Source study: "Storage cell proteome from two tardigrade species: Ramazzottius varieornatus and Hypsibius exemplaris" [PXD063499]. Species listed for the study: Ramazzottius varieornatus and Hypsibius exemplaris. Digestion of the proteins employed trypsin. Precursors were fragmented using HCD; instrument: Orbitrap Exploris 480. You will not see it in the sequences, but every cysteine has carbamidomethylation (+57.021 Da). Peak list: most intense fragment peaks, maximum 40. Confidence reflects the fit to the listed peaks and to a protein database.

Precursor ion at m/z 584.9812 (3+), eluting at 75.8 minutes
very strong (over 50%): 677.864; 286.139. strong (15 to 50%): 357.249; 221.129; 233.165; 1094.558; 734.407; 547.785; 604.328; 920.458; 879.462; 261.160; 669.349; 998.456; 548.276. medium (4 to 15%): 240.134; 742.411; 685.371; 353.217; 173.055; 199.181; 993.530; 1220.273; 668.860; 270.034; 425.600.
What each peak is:
357.249,y3
742.411,y6
879.462,y7
993.530,y8
1094.558,y9
547.785,y9 2+
604.328,y10 2+
677.864,y11 2+
734.407,y12 2+
173.055,b2
286.139,b3
668.860,y11-H2O 2+
669.349,y11-NH3 2+
233.165,internal-LF-CO
261.160,internal-LF
ID: GDLLFLTNHQEQPIK
Confidence: 99%
Modified residues: none | Elemental formula: C79H125N21O24 | Calculated monoisotopic mass: 1751.9206 Da | Mass error: +0.6 ppm | Share of listed intensity explained: 72% | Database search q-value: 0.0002 | Protein: Signal peptidase complex catalytic subunit SEC11 (RvY_04158-1, A0A1D1UXI5) | Position in protein: 72-86